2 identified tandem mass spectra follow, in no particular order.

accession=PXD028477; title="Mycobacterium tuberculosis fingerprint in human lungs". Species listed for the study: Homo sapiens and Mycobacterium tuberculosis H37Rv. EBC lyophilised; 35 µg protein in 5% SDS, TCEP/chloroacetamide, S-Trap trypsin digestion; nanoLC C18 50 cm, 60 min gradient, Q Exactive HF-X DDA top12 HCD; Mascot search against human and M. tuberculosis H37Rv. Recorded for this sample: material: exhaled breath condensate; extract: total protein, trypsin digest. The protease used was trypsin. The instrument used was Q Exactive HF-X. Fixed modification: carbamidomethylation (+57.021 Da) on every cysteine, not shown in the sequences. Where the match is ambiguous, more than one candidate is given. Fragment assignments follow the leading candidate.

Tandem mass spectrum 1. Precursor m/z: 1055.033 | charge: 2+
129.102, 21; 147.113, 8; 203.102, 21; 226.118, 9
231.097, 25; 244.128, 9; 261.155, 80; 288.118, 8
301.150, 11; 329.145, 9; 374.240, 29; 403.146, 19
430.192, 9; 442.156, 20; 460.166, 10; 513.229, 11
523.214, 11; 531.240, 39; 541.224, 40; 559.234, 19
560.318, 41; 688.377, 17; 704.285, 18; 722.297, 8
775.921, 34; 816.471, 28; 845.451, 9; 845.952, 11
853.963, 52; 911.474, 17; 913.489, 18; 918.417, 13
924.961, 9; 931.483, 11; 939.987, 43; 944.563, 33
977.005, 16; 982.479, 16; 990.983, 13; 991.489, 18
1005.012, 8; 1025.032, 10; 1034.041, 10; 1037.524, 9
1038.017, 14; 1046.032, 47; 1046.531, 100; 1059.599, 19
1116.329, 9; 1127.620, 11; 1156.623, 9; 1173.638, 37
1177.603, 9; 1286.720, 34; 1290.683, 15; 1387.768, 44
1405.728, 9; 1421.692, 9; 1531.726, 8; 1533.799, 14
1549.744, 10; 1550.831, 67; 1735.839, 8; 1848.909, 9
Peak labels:
* 129.102 = y1-H2O
* 147.113 = y1
* 203.102 = a2
* 231.097 = b2
* 244.128 = y2-NH3
* 261.155 = y2
* 288.118 = b3
* 329.145 = internal-GDGV
* 374.240 = y3
* 403.146 = b4
* 442.156 = b5-H2O
* 460.166 = b5
* 531.240 = a6
* 541.224 = b6-H2O
* 559.234 = b6
* 560.318 = y4
* 688.377 = y5
* 704.285 = b7-H2O
* 722.297 = b7
* 775.921 = y12^2+
* 816.471 = y6
* 845.451 = y14-NH3^2+
* 845.952 = y14-NH3^2+ isotope
* 853.963 = y14^2+
* 911.474 = y15^2+
* 918.417 = b9-H2O
* 924.961 = b16^2+
* 939.987 = y16^2+
* 944.563 = y7
* 1046.032 = precursor-H2O^2+
* 1046.531 = precursor-H2O^2+ isotope
* 1059.599 = y8
* 1173.638 = y9
* 1286.720 = y10
* 1387.768 = y11
* 1421.692 = b13
* 1531.726 = b14-H2O
* 1533.799 = y12-NH3
* 1549.744 = b14
* 1550.831 = y12
* 1735.839 = b15
* 1848.909 = b16
Peptide matches:
1. TEGDGVYTLNDKKQWINK (confidence 0.99)
Modified residues: none
Elemental formula: C93H145N25O31
Neutral mass: 2108.051 Da
Order not fixed by the main ion series: T1-E2

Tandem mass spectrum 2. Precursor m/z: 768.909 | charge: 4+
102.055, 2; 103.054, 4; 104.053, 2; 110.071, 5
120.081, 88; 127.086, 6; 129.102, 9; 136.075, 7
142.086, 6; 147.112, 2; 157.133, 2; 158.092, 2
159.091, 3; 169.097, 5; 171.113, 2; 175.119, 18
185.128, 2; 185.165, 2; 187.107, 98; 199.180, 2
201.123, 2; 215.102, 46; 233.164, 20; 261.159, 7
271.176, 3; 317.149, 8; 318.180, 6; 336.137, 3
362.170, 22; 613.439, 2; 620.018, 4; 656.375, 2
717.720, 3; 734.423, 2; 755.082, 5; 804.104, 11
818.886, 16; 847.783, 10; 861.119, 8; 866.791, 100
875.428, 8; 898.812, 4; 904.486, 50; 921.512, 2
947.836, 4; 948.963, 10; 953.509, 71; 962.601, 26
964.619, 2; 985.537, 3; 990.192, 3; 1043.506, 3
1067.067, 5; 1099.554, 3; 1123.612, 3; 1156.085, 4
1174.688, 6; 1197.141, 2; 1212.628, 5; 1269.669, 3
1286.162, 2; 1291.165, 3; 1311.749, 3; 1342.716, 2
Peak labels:
* 102.055 = imm E
* 104.053 = imm M
* 110.071 = imm H
* 120.081 = imm F
* 136.075 = imm Y
* 158.092 = y1-NH3
* 171.113 = internal-LG
* 175.119 = y1
* 187.107 = a2
* 215.102 = b2
* 233.164 = internal-FL-CO
* 261.159 = internal-FL
* 271.176 = y2-NH3
* 318.180 = internal-FLG
* 336.137 = internal-GMF
* 362.170 = b3
* 613.439 = y5
* 620.018 = y15^3+
* 656.375 = y11^2+
* 734.423 = y12^2+
* 755.082 = y18^3+
* 804.104 = y19^3+
* 847.783 = y20^3+
* 866.791 = y21^3+
* 904.486 = y22^3+
* 953.509 = y23^3+
* 962.601 = y8
* 985.537 = y16-NH3^2+
* 1067.067 = y17-NH3^2+
* 1123.612 = y18-NH3^2+
* 1174.688 = y10
* 1197.141 = y19-NH3^2+
* 1291.165 = y21-NH3^2+
* 1311.749 = y11
Peptide matches:
1. DVFLGMFLYEYARRHPDYSVVLLLR (confidence 0.99)
Modified residues: none
Elemental formula: C145H218N36O36S
Neutral mass: 3071.607 Da
Order not fixed by the main ion series: D1-V2, L8-E10, Y11-R13, P16-D17, Y18-V20, V21-L24